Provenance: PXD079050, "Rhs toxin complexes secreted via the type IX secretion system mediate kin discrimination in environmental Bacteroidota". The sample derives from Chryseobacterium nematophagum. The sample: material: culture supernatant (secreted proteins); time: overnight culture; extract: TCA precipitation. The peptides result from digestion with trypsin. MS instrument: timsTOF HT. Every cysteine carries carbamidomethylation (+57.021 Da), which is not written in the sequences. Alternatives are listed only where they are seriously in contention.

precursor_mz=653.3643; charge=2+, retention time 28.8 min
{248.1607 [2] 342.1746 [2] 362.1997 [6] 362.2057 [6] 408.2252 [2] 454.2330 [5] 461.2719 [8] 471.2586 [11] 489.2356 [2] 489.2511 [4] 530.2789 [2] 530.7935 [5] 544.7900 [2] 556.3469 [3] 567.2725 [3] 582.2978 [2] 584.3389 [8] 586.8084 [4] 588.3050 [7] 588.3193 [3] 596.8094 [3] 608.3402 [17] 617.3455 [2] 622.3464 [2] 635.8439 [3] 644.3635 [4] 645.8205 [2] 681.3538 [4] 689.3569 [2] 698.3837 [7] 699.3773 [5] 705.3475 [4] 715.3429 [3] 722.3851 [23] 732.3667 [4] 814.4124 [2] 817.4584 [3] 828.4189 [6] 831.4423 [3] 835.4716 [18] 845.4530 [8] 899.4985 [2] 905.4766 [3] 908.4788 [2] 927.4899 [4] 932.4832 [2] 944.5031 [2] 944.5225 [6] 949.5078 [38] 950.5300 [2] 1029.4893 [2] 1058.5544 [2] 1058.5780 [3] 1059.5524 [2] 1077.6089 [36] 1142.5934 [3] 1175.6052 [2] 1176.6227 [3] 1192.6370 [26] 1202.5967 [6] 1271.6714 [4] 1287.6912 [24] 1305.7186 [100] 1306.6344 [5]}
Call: LDKNLNFVNTK
Probability: 99%
PTMs: none
Bond coverage: 9 of 10
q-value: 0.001
Neutral mass: 1304.714 Da
Residues whose order the peaks leave open: T10-K11
Peak labels: [(248.1607, "y2"), (362.2057, "y3"), (454.2330, "b4-NH3"), (461.2719, "y4"), (471.2586, "b4"), (530.7935, "y9-NH3²⁺"), (556.3469, "a5"), (584.3389, "b5"), (588.3050, "y10-NH3²⁺"), (608.3402, "y5"), (644.3635, "precursor-H2O²⁺"), (681.3538, "b6-NH3"), (698.3837, "b6"), (705.3475, "y6-NH3"), (722.3851, "y6"), (817.4584, "y7-H2O"), (828.4189, "b7-NH3"), (835.4716, "y7"), (845.4530, "b7"), (927.4899, "b8-NH3"), (932.4832, "y8-NH3"), (944.5225, "b8"), (949.5078, "y8"), (1058.5544, "b9"), (1059.5524, "b9 isotope"), (1077.6089, "y9"), (1142.5934, "b10-NH3"), (1175.6052, "y10-NH3"), (1192.6370, "y10"), (1305.7186, "precursor")]